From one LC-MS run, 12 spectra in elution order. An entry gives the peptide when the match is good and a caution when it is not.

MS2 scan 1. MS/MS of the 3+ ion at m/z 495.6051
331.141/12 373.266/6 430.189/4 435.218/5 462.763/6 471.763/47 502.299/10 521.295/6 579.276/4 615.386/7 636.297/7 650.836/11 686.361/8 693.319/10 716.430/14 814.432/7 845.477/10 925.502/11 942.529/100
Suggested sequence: INSEVVNISLPDGK
Conf.: low, 55%
Annotation:
462.763: y_9-H2O++
471.763: y_9++
521.295: y_10++
686.361: y_13++
925.502: y_9-NH3
942.529: y_9

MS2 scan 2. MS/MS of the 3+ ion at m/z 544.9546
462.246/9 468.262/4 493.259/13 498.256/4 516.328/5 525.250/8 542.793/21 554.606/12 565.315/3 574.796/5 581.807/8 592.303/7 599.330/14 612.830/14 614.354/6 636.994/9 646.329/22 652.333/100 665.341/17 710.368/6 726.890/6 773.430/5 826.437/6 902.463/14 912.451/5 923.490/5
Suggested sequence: LLM(+15.99)HAQPPDPELQK
Conf.: low, 60%
Annotation:
462.246: y_8++
493.259: b_4-H2O
614.354: y_5
710.368: b_6
826.437: y_7
923.490: y_8

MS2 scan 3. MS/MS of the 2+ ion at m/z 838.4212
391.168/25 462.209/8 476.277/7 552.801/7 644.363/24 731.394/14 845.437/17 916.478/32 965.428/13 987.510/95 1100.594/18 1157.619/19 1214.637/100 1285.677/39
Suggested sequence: FENAGGLAANSPAEVTK
Conf.: very high, 99%
Annotation:
391.168: b_3
476.277: y_4
644.363: y_6
731.394: y_7
845.437: y_8
916.478: y_9
987.510: y_10
1100.594: y_11
1157.619: y_12
1214.637: y_13
1285.677: y_14

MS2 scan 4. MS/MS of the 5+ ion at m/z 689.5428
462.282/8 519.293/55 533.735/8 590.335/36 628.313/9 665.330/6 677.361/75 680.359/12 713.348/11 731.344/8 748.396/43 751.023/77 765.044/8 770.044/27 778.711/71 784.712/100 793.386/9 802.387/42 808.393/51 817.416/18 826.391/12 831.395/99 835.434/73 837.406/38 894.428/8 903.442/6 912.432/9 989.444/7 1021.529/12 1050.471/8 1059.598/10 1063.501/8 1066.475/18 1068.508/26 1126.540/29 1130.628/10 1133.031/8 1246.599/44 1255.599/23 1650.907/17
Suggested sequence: SGSEVHGFQHPLFSRPSQTGNTASVSASAGSISR
Conf.: high, 90%
Annotation:
519.293: y_5
533.735: b_10++
590.335: y_6
677.361: y_7
748.396: y_8
751.023: b_21+++
784.712: b_22+++
808.393: b_23+++
817.416: y_9-H2O
835.434: y_9
837.406: b_24+++
1021.529: y_11
1066.475: b_10
1246.599: b_24-H2O++
1255.599: b_24++

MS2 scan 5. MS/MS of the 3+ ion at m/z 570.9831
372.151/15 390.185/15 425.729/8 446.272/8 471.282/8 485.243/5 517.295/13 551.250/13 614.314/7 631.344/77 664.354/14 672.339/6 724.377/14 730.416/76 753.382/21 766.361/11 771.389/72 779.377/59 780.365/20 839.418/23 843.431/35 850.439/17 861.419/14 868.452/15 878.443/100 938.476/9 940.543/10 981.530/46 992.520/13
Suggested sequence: VKEIEGDPLVNADALK
Conf.: high, 90%
Annotation:
372.151: NADA internal
425.729: b_8-H2O++
517.295: y_5
614.314: y_6-NH3
631.344: y_6
730.416: y_7
753.382: b_7-H2O
771.389: b_7
850.439: b_8-H2O
868.452: b_8
940.543: y_9
981.530: b_9

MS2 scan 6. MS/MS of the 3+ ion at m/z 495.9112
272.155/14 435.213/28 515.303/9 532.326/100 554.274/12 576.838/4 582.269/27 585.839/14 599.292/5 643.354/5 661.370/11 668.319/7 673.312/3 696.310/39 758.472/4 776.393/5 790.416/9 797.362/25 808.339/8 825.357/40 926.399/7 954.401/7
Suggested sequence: RDYFNEEPFLR
Conf.: high, 90%
Annotation:
515.303: y_4-NH3
532.326: y_4
554.274: a_4
582.269: b_4
599.292: y_9-NH3++
643.354: y_5-H2O
661.370: y_5
668.319: a_5
696.310: b_5
790.416: y_6
797.362: a_6
808.339: b_6-NH3
825.357: b_6
926.399: a_7
954.401: b_7

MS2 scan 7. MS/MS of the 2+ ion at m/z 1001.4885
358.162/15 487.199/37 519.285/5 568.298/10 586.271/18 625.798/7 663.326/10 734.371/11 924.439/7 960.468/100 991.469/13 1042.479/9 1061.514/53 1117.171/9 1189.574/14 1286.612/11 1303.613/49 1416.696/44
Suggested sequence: DLEEVLNQTPEAGSSVGEK
Conf.: very high, 99%
Annotation:
358.162: b_3
487.199: b_4
519.285: y_5
586.271: b_5
663.326: y_7
734.371: y_8
924.439: b_8-NH3
960.468: y_10
1061.514: y_11
1189.574: y_12
1303.613: y_13
1416.696: y_14

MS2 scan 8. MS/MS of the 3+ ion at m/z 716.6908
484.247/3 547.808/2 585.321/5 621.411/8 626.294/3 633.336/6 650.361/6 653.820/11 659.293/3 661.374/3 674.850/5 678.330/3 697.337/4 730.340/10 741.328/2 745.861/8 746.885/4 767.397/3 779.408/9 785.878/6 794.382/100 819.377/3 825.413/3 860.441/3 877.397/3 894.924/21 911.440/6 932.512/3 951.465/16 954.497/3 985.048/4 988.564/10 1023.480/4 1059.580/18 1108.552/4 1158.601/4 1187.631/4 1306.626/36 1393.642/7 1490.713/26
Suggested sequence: FVLGGSPPSPWEDFQSNRK
Conf.: high, 90%
Annotation:
653.820: y_10++
697.337: y_11++
745.861: y_12++
779.408: y_6
785.878: y_13-NH3++
794.382: y_13++
894.924: y_16++
951.465: y_17++
1023.480: y_8
1306.626: y_10
1393.642: y_11
1490.713: y_12

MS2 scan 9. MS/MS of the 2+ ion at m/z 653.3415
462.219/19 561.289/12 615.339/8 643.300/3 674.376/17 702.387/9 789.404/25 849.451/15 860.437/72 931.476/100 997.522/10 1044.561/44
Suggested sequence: FNIAADLVDEAK
Conf.: very high, 99%
Annotation:
462.219: y_4
561.289: y_5
674.376: y_6
789.404: y_7
860.437: y_8
931.476: y_9
1044.561: y_10

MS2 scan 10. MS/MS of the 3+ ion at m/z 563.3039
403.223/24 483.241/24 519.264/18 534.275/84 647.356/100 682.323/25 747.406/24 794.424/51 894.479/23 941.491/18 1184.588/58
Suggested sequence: VIYKDGAFFLMDLR
Conf.: high, 90%
Annotation:
403.223: y_3
534.275: y_4
647.356: y_5
747.406: b_7
794.424: y_6
894.479: b_8
941.491: y_7
1184.588: y_10

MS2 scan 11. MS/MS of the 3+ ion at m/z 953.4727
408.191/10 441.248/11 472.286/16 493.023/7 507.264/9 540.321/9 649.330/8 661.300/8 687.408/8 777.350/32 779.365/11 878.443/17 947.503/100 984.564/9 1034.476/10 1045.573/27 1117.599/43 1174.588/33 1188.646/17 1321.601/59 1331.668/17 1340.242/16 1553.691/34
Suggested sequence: VEAEEHPEISEAYSVAAVPYFVFFK
Conf.: high, 90%
Annotation:
408.191: PYF internal
441.248: y_3
507.264: VPYF internal
540.321: y_4
661.300: b_12++
777.350: b_14-H2O++
947.503: y_7
1034.476: b_9
1117.599: y_9
1188.646: y_10
1321.601: b_12
1553.691: b_14-H2O

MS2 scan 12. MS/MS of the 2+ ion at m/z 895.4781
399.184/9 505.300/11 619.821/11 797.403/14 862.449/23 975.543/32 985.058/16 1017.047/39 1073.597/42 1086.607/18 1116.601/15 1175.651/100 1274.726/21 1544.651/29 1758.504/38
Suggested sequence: GLETDVTVLDEILSSAK
Conf.: high, 90%
Annotation:
505.300: y_5
797.403: b_8-H2O
862.449: y_8
975.543: y_9
1175.651: y_11
1274.726: y_12

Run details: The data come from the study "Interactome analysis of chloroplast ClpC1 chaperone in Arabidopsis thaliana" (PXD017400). Material from Arabidopsis thaliana was analysed. Strep-Tactin XT affinity purification, SDS-PAGE, 6 gel slices per lane, in-gel trypsin digestion, nanoLC C18 100 min gradient, Q Exactive data-dependent MS/MS. The sample: material: rosette leaf, StrepTactin affinity eluate. The peptides result from digestion with trypsin. Measured on Q Exactive.